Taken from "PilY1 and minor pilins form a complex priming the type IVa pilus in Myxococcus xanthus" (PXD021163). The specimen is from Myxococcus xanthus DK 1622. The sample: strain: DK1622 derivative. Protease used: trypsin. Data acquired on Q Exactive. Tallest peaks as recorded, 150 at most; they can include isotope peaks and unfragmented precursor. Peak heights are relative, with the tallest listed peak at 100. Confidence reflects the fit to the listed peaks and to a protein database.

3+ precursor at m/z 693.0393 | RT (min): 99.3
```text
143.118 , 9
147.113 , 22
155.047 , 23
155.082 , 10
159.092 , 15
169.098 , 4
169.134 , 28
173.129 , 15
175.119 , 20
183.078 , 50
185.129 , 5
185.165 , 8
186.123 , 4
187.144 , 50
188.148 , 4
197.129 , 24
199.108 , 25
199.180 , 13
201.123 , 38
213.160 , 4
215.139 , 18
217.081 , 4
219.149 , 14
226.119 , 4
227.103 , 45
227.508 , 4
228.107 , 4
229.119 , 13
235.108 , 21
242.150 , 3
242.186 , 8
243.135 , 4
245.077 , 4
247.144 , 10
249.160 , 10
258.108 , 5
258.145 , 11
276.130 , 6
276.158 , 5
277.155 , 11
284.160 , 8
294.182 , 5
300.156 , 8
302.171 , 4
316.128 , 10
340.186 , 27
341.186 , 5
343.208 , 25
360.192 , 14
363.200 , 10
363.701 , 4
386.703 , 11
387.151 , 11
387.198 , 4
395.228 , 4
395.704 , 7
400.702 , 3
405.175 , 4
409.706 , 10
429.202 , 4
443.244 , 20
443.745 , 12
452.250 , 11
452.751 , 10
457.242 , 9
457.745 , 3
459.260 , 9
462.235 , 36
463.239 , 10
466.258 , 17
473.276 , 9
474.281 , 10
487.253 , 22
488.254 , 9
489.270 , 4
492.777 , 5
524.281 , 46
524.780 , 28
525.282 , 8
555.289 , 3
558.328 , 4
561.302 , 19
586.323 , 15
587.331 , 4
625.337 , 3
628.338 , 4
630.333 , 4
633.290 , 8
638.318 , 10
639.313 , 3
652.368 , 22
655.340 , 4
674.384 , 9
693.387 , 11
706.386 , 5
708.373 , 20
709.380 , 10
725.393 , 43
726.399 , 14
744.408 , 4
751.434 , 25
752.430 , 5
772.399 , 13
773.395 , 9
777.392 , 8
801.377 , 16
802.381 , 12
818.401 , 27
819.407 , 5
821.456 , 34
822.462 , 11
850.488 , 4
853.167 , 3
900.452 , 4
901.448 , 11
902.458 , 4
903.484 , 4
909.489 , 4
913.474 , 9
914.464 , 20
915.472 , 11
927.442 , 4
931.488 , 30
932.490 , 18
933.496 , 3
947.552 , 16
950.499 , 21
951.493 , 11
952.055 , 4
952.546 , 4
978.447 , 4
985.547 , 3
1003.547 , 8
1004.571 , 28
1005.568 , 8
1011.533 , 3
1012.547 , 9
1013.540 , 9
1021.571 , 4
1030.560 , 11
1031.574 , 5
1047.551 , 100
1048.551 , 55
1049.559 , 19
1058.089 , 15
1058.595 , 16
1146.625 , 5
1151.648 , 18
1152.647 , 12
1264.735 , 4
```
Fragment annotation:
y1 +K 147.113
y2 +E 276.158
y3 +W 462.235
y4 +V 561.302
y5 +F 708.373
y6 +L 821.456
y7 +E 950.499
y8 +P 1047.551
y8 2+ 524.281
y9 +V 1146.625
b6 655.340
b7 +Y 818.401
b7 2+ 409.706
b8 +L 931.488
b9 +V 1030.560
y2-H2O 258.145
b6-NH3 638.318
b7-NH3 801.377
b7-H2O 2+ 400.702
b8-H2O 913.474
b8-NH3 914.464
b8-H2O 2+ 457.242
b9-H2O 1012.547
b9-NH3 1013.540
internal PEL 340.186
internal PVY 360.192
internal PVYL 473.276
internal PELF 487.253
internal ELFV 489.270
internal PELFV 586.323
internal PELFVW 772.399
imm W 159.092
internal PEL iso1 341.186
b8-H2O 2+ iso1 457.745
y3 iso1 463.239
internal PELF iso1 488.254
y8 2+ iso1 524.780
y8 2+ iso2 525.282
internal PELFV iso1 587.331
y5 iso1 709.380
b7-NH3 iso1 802.381
b7 iso1 819.407
y6 iso1 822.462
b8-NH3 iso1 915.472
b8 iso1 932.490
b8 iso2 933.496
y8 iso1 1048.551
y8 iso2 1049.559
Peptide candidates:
- QSDKPVYLVPELFVWEK [0.99]
Explained intensity: 42%; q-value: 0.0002
Probably mixed in: DIAEANAELLAQLPGIDPAR, 3+, precursor 693.04. Ions: y1 175.119, b2 229.119, b3 300.156, y3 343.208, y6 628.338, y7 725.393, b9 927.442